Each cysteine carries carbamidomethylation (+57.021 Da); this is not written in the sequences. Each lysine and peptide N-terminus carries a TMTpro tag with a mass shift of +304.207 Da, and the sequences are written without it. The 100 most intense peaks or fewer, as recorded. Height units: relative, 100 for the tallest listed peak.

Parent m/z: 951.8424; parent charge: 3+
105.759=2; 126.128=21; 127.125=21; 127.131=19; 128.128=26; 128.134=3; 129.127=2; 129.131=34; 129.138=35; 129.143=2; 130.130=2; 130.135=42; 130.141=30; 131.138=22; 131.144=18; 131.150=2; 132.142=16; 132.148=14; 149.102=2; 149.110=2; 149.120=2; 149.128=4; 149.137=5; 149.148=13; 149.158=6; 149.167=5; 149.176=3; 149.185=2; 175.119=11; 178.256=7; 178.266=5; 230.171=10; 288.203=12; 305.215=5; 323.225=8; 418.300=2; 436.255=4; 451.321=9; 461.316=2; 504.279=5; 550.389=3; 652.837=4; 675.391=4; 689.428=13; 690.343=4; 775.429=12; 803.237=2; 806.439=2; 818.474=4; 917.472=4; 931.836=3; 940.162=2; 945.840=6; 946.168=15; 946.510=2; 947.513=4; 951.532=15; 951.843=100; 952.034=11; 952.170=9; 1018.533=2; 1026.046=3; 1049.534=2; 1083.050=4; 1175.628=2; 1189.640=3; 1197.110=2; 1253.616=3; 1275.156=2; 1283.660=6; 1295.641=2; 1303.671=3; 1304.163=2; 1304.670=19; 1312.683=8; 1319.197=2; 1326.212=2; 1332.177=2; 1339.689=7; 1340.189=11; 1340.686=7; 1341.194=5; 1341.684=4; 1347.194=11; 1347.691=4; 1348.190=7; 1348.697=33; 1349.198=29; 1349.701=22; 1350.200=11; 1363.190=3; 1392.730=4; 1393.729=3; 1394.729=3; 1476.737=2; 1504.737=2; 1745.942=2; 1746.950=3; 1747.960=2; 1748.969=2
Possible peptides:
- RLDEELEDAEKNLGESEIR | 0.99
Calculated mass: 2852.5013 Da
Share of listed intensity explained: 63%
Bond coverage: 13 of 18
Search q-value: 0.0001
Protein: 26S proteasome non-ATPase regulatory subunit 6 (Psmd6, Q99JI4)
Neutral mass: 2852.505 Da
Residues whose order the peaks leave open: L2-D3, L6-E7, A9-E10, G14-E15, S16-E17
What each peak is: 951.843 precursor^3+, 130.135 reporter ion, 129.138 reporter ion, 129.131 reporter ion, 130.141 reporter ion, 128.128 reporter ion, 131.138 reporter ion, 126.128 reporter ion, 127.125 reporter ion, 1304.670 b8, 127.131 reporter ion, 131.144 reporter ion, 132.142 reporter ion, 946.168 precursor-NH3^3+, 132.148 reporter ion, 689.428 b3, 288.203 y2, 775.429 y11^2+, 175.119 y1, 952.170 precursor^3+ 13C, 1283.660 b17^2+, 945.840 precursor-H2O^3+, 504.279 y4, 305.215 tag ion, 652.837 b8^2+, 917.472 y8, 675.391 y9^2+, 1083.050 y16^2+, 947.513 b5, 690.343 y6, 818.474 b4, 1189.640 b7, 128.134 reporter ion, 1026.046 b12^2+, 1504.737 b10, 1275.156 b17-NH3^2+, 131.150 reporter ion, 130.130 reporter ion, 946.510 precursor-NH3^3+ 13C, 129.127 reporter ion, 1018.533 y15^2+, 1175.628 b15^2+, 461.316 b1, 129.143 reporter ion, 1197.110 y18^2+

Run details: organism=Mus musculus. The sample: material: heart. The sample was digested using trypsin. Instrument = Orbitrap Fusion Lumos; fragmentation = HCD.